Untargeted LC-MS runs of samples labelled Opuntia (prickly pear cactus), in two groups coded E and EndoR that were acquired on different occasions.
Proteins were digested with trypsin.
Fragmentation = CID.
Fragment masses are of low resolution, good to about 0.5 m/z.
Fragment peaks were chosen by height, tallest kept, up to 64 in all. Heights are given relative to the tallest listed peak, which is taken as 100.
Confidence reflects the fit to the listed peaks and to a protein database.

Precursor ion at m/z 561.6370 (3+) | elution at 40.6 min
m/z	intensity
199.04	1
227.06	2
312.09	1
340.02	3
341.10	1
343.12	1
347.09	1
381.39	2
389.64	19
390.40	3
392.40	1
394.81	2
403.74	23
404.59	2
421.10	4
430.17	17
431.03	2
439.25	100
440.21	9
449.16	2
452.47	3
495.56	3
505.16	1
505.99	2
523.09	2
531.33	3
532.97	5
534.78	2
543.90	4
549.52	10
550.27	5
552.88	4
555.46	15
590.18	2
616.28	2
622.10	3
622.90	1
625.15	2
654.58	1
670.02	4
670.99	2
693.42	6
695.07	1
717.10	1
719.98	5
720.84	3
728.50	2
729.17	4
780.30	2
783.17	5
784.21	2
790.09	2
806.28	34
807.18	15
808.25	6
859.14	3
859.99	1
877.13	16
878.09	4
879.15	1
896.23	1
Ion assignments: 622.10 y6, 780.30 y8 +SA, 877.13 y9 +P, 439.25 y9 2+, 227.06 b2 +LL, 806.28 b7, 403.74 b7 2+, 452.47 b8 2+ +P, 531.33 b10 2+ +SA, 430.17 y9-H2O 2+, 807.18 b7 iso1, 878.09 y9 iso1
Sequence: LLESHLIPSASTAESK
Confidence in the match: 0.99
Other possibilities: none
Modifications: none
Calculated mass: 1681.8887 Da
Matched intensity: 57%
Bond coverage: 4 of 15
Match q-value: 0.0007
Termini: one end was not made by the enzyme